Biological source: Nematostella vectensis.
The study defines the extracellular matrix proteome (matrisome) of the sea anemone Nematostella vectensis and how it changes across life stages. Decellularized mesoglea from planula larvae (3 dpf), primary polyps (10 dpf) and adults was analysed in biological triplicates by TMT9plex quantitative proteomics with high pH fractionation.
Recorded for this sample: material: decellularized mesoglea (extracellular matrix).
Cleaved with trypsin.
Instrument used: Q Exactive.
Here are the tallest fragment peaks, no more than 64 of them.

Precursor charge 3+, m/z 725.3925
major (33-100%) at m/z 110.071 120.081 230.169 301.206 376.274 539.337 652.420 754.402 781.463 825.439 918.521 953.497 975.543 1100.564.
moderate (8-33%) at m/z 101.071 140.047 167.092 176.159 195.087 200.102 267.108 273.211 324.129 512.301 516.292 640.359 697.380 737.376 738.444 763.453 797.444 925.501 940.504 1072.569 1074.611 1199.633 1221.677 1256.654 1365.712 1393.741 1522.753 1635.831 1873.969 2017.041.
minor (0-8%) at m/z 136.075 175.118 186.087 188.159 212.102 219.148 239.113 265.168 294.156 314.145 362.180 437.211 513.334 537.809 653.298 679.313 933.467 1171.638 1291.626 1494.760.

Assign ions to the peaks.
376.274: y1 +K(+229.16)
539.337: y2 +Y
652.420: y3 +L
781.463: y4 +E
918.521: y5 +H
975.543: y6 +G
1074.611: y7 +V
537.809: y7++
1221.677: y8 +F
1873.969: y15
301.206: b1 +(+229.16)-A
512.301: b3 +PN
640.359: b4 +Q
697.380: b5 +G
754.402: b6 +G
825.439: b7 +A
953.497: b8 +Q
1100.564: b9 +F
1199.633: b10 +V
1256.654: b11 +G
1522.753: b13 +HE
1635.831: b14 +L
763.453: y4-H2O
737.376: b6-NH3
273.211: a1
797.444: a7
925.501: a8
1072.569: a9
1171.638: a10
1494.760: a13
167.092: internal-GH-CO
186.087: internal-QG
195.087: internal-GH
200.102: internal-AQ
212.102: internal-PN
239.113: internal-HE-CO
267.108: internal-HE
294.156: internal-VGH
314.145: internal-QGGA
324.129: internal-GHE
437.211: internal-GHEL
101.071: Q immonium
110.071: H immonium
120.081: F immonium
136.075: Y immonium
230.169: cleaved tag

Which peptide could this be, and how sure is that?
(+229.16)-APNQGGAQFVGHELYK(+229.16), probability 90%